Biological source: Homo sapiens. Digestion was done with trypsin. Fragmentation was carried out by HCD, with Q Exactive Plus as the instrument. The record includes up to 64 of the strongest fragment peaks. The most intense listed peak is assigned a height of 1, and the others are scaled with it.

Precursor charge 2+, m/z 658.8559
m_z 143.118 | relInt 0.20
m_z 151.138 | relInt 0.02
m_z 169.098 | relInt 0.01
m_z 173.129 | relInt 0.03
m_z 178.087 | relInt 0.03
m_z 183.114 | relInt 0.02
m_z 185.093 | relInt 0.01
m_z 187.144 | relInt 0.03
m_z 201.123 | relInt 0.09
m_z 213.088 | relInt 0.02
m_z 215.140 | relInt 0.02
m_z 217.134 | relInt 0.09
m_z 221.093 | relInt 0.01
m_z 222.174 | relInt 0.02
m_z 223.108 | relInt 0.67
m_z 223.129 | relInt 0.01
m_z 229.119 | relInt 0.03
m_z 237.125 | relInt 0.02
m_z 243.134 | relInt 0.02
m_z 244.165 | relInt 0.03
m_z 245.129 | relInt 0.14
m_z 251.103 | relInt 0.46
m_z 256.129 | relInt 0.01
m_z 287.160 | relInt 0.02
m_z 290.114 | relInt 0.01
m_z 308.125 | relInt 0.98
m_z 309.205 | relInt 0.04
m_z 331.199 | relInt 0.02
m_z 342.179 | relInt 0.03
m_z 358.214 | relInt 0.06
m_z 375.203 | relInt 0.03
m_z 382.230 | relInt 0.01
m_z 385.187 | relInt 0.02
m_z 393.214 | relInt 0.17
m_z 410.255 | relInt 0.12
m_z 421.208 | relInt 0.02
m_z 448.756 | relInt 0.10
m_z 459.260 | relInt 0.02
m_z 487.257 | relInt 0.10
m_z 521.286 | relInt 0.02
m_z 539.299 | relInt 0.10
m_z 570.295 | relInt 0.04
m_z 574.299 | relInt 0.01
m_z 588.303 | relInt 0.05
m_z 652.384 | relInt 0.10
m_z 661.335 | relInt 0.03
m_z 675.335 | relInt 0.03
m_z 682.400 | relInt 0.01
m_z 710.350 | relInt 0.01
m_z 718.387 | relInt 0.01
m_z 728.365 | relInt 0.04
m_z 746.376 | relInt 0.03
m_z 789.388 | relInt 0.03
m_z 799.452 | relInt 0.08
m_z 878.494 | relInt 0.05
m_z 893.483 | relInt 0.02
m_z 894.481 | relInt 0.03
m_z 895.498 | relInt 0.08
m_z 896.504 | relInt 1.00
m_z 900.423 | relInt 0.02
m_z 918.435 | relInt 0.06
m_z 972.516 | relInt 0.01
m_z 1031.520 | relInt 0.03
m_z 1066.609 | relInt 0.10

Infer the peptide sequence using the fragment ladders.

The neutral mass calculated from the precursor m/z 658.8559 and charge 2+ is 1315.697 Da.

The y series goes from the C-terminus, and its starting value is water plus a proton (19.018):
y1 151.138: +132.120 = K(+4.03)
y2 222.174: +71.036 = A
y3 309.205: +87.031 = S
y4 410.255: +101.050 = T
y5 539.299: +129.044 = E
y6 652.384: +113.085 = L/I
y7 799.452: +147.068 = F
y8 896.504: +97.052 = P
y10 1066.609: +170.105 = perhaps A + V, or G + L/I (order unknown)
Remaining mass between the last y ion and MH+: 250.10 = perhaps C + F, or S + Y (order unknown)

b ladder, starting at 1.007 for a proton, read from the N-terminus:
b2 251.103: +250.096 = perhaps C + F, or S + Y (order unknown)
b3 308.125: +57.022 = G
b4 421.208: +113.083 = L/I

Putting the steps together: {250.096}GLPFLETSAK(+4.03). This is not a full sequence. Mass does not tell L from I, so L stands for either.

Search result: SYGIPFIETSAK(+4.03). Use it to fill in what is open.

SY accounts for the 250.096 gap (calc. 250.095).
Peptide mass: 1315.696 Da (calculated).

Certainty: 0.99
Fragment ions: 896.504 is y8 | 308.125 is b3 | 223.108 is a2 | 251.103 is b2 | 393.214 is a4 | 245.129 is int PF | 410.255 is y4 | 652.384 is y6 | 448.756 is y8²⁺ | 487.257 is int PFIE | 1066.609 is y10 | 539.299 is y5 | 217.134 is int PF-CO | 799.452 is y7 | 358.214 is int IPF | 878.494 is y8-H2O | 588.303 is int PFIET | 309.205 is y3 | 675.335 is int PFIETS | 151.138 is y1 | 421.208 is b4 | 243.134 is int IE | 215.140 is int IE-CO | 521.286 is y5-H2O | 222.174 is y2 | 290.114 is b3-H2O | 221.093 is int YG